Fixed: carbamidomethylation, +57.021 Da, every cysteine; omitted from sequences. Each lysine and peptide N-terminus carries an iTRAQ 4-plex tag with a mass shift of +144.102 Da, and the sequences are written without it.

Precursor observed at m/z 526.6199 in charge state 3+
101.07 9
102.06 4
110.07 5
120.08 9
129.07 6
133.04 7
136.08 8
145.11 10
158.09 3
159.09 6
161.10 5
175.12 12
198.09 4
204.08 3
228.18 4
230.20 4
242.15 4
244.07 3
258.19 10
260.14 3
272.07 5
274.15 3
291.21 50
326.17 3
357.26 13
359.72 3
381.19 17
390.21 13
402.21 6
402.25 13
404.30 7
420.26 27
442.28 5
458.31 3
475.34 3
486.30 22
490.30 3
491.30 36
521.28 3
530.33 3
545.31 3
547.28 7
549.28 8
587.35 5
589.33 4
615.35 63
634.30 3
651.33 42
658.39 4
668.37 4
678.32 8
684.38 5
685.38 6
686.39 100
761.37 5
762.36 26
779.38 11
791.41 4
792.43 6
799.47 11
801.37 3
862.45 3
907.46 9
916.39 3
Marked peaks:
101.07,Q immonium
102.06,E immonium
133.04,C(cam) immonium
145.11,cleaved tag
230.20,a1
242.15,IQ internal
258.19,b1
291.21,y1
326.17,y4 2+
357.26,b2
381.19,y5-H2O 2+
402.25,y2-H2O
420.26,y2
458.31,a3
486.30,b3
491.30,y3
587.35,a4
615.35,b4
634.30,y4-NH3
651.33,y4
658.39,a5
668.37,b5-H2O
686.39,b5
761.37,y5-H2O
762.36,y5-NH3
779.38,y5
799.47,b6
Top hit: LVEEAIQCAEK (high)
Modifications: only the fixed ones; Molecular formula: C62[13C]6H116N16[15N]2O22S; Share of listed intensity explained: 73%; Bonds covered: 10 of 10; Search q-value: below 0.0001; Protein: Enoyl-CoA hydratase, mitochondrial (Echs1, Q8BH95); Position in protein: 218-228; Taxon: Mus musculus; Neutral mass: 1576.838 Da

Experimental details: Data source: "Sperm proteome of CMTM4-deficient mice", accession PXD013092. The sample under study is from Mus musculus. Experimental condition: material: sperm; itraq mix: Cmtm4 knockout and wild type. Digestion protease: trypsin. Instrument of acquisition: Q Exactive.